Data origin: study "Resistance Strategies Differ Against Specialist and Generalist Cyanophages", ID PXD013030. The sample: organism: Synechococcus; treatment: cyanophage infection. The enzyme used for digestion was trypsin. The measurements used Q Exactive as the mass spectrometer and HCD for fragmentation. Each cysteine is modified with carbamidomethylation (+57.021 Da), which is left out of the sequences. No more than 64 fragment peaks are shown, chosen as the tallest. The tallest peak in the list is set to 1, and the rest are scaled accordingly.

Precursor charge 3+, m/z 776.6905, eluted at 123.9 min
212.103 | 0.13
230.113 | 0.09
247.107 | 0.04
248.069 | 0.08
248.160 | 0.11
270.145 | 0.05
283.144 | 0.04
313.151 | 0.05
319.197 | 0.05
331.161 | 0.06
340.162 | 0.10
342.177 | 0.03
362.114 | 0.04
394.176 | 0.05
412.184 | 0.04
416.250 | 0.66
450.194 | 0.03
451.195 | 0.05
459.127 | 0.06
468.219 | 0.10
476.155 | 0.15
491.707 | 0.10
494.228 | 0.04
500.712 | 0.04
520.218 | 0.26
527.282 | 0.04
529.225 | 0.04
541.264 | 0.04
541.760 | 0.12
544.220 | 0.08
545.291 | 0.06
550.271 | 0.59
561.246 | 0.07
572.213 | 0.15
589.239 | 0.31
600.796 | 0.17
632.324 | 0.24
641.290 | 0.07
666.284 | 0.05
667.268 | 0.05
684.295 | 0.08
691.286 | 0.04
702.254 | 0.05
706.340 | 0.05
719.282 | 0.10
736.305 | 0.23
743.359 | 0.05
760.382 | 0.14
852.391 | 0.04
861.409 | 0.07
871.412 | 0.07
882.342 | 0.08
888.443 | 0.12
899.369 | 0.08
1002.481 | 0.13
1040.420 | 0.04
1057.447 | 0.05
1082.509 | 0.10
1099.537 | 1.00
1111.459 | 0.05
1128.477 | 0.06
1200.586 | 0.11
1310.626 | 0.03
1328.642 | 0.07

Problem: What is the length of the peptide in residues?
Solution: Peptide length = 21 residues.

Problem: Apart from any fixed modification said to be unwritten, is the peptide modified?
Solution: No, nothing to report.

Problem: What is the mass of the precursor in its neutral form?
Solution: It is 2327.050 Da, since (m/z − 1.00728) × 3 gives that value.

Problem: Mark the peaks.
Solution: 248.160: y2, 319.197: y3, 416.250: y4, 545.291: y5, 632.324: y6, 760.382: y7, 888.443: y8, 1002.481: y9, 1099.537: y10, 550.271: y10 2+, 1200.586: y11, 600.796: y11 2+, 1328.642: y13, 248.069: b2, 362.114: b3, 476.155: b4, 589.239: b5, 736.305: b6, 899.369: b7, 1057.447: b9, 1128.477: b10, 527.282: y5-H2O, 743.359: y7-NH3, 871.412: y8-NH3, 1082.509: y10-NH3, 541.264: y10-H2O 2+, 541.760: y10-NH3 2+, 1310.626: y13-H2O, 706.340: y14-H2O 2+, 861.409: y16-H2O 2+, 459.127: b4-NH3, 572.213: b5-NH3, 719.282: b6-NH3, 882.342: b7-NH3, 1040.420: b9-NH3, 1111.459: b10-NH3, 561.246: a5, 212.103: internal PN, 230.113: internal TGA, 270.145: internal ATP, 313.151: internal TPN, 331.161: internal TGAT, 340.162: internal PNQ, 342.177: internal NNI, 394.176: internal FYT-H2O, 412.184: internal FYT, 468.219: internal PNQQ, 684.295: internal PNQQSE

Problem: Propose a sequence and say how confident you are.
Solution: CSNNIFYTGATPNQQSEPATK, 0.99

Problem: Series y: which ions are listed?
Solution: y2, y3, y4, y5, y6, y7, y8, y9, y10, y11 and y13.

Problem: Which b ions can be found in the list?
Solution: b2, b3, b4, b5, b6, b7, b9 and b10.